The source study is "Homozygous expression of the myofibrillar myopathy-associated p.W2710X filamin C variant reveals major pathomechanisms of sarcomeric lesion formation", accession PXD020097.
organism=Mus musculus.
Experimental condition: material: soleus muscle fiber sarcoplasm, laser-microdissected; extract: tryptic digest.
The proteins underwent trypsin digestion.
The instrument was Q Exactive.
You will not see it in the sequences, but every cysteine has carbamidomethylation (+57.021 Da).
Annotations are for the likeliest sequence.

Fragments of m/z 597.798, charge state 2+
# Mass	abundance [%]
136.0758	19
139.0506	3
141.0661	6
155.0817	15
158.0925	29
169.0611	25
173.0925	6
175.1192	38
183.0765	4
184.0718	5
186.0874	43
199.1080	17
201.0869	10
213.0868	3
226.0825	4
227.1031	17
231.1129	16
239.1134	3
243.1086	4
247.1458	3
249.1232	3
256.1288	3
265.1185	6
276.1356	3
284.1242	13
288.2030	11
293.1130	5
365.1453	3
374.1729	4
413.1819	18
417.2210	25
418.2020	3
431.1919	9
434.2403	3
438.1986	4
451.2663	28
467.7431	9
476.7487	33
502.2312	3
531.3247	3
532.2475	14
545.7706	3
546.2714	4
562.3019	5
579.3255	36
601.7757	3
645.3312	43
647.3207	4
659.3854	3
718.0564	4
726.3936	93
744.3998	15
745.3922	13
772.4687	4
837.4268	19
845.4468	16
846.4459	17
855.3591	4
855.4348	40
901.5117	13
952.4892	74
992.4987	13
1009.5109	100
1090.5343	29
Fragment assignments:
- y1, 175.1192
- y2, 288.2030
- y3, 451.2663
- y4, 579.3255
- y5, 726.3936
- y6, 855.4348
- y7, 952.4892
- y7²⁺, 476.7487
- y8, 1009.5109
- b2, 186.0874
- b3, 243.1086
- y3-NH3, 434.2403
- y4-NH3, 562.3019
- y6-H2O, 837.4268
- y7-H2O²⁺, 467.7431
- b2-NH3, 169.0611
- b3-NH3, 226.0825
- a2, 158.0925
- internal-GP, 155.0817
- internal-PE-CO, 199.1080
- internal-PE, 227.1031
- internal-FQ, 276.1356
- internal-GPE, 284.1242
- internal-PEF, 374.1729
- internal-GPEF, 431.1919
- internal-PEFQ, 502.2312
- imm(Y), 136.0758
ID: NAGPEFQYIR
Certainty: high, 99%
Formula: C54H79N15O16 | Calculated mass: 1193.5829 Da | Bond coverage: 8 of 9 | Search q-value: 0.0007 | Protein match: Collagen alpha-3(VI) chain (Col6a3, E9PWQ3) | Position in protein: 1240-1249 | Neutral mass: 1193.581 Da | Order not fixed by the main ion series: N1-A2